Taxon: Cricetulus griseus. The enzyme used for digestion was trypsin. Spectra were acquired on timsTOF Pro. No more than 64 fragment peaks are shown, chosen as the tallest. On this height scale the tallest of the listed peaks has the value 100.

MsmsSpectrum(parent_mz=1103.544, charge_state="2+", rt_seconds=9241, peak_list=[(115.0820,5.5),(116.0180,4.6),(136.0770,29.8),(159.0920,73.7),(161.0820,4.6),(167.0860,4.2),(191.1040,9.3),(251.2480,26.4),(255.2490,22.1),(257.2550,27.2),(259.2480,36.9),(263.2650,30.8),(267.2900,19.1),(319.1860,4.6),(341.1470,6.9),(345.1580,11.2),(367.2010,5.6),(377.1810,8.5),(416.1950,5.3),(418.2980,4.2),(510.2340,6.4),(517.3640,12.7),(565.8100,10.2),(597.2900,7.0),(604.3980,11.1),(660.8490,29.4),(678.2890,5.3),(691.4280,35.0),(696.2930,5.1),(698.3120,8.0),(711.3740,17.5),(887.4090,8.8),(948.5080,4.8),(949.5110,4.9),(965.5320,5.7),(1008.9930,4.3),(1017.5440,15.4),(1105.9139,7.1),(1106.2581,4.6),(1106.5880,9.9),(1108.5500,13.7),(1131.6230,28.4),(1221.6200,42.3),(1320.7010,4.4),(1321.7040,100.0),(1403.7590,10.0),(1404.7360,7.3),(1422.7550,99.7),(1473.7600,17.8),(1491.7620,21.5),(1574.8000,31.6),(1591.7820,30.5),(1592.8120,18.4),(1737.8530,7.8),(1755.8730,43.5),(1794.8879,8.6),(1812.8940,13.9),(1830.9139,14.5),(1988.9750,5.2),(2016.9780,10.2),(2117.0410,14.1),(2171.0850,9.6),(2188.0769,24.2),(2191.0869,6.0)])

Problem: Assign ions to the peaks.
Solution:
191.10: y2 +TA
377.18: y3 +W
698.31: y6 +TYG
418.30: b1 +[TMTpro]-L
517.36: b2 +V
604.40: b3 +S
691.43: b4 +S
948.51: b6 +PC[Carbamidomethyl]
1108.55: b7 +C[Carbamidomethyl]
1221.62: b8 +I
1320.70: b9 +V
2117.04: b16
416.20: y4-H2O
1403.76: b10-H2O
345.16: int(GWT)
136.08: Imm-Y
159.09: Imm-W
949.51: b6 isotope

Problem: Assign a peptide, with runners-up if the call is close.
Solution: [TMTpro]-LVSSPC[Carbamidomethyl]C[Carbamidomethyl]IVTSTYGWTA
Match probability: 99%

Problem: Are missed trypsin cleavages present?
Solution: None.

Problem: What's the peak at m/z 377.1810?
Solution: m/z 377.1810: y3, the last 3 residues (WTA), charge 1+.